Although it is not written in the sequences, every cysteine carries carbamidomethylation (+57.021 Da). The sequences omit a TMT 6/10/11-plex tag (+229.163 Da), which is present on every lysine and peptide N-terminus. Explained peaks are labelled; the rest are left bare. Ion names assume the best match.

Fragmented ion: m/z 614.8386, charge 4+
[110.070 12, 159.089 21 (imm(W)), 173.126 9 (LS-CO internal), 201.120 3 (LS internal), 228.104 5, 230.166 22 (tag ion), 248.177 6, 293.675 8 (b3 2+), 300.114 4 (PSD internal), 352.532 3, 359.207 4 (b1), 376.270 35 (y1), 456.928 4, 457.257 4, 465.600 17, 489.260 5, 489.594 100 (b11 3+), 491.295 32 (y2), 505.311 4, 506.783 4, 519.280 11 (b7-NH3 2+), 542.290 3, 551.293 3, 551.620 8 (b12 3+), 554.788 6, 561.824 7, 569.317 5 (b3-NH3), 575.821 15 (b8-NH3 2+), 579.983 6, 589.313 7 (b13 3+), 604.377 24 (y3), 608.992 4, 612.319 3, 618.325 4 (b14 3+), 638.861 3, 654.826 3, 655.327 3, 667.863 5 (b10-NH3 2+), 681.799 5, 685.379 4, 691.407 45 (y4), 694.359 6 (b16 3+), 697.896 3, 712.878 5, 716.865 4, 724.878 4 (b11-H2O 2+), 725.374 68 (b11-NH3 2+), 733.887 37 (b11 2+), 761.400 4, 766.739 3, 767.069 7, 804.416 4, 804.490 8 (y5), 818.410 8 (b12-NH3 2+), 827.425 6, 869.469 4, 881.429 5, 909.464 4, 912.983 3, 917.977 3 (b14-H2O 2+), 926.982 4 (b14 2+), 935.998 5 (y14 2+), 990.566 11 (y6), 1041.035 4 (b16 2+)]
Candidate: EARPTNRLPSDWLSLDK, very strong
Formula: C103[13C]8H180N28[15N]2O32 | Calculated mass: 2455.3589 Da | Mass error: -13.7 ppm | Cleavages seen: 8 of 16 | Protein: AP-4 complex accessory subunit RUSC2 (Rusc2, Q80U22) | Protein positions: 1396-1412 | Species: Mus musculus | Neutral mass: 2455.325 Da

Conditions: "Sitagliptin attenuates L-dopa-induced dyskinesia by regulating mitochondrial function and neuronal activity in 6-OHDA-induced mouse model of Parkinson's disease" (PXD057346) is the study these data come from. The biological material was derived from Mus musculus. Experimental condition: run type: fraction series; material: striatum; mixed conditions: vehicle + L-dopa and sitagliptin + L-dopa; fraction: fraction 09. Cleavage enzyme: trypsin. The fragmentation method was HCD, and the measurements were made on Orbitrap Exploris 240.